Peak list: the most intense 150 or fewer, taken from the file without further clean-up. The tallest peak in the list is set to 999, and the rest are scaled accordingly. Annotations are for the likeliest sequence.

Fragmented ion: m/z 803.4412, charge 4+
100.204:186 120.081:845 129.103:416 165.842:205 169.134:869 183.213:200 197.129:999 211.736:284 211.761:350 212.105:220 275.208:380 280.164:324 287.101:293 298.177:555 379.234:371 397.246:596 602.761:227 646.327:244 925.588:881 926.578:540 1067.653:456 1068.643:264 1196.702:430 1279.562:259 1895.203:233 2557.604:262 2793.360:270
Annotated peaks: y2 at 275.208; y8 at 925.588; y10 at 1067.653; y11 at 1196.702; b6 at 646.327; b12 at 1279.562; y1-H2O at 129.103; int. PVT-H2O at 280.164; int. NGD at 287.101; int. PVT at 298.177; int. PVTV at 397.246; imm(F) at 120.081
Sequences that fit: {"IGM(+15.99)TQVFAENGDLIPVTVIEAAPNVVLQKK": "60%"}
Precursor neutral mass: 3209.736 Da

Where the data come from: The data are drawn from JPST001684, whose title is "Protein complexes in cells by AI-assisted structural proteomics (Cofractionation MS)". The specimen is from Bacillus subtilis subsp. subtilis str. 168. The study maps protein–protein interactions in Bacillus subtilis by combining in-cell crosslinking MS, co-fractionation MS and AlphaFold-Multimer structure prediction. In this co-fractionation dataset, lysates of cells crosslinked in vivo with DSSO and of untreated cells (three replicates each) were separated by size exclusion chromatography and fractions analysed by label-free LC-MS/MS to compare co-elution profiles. The digest was prepared with trypsin. Mass spectrometer: Q Exactive.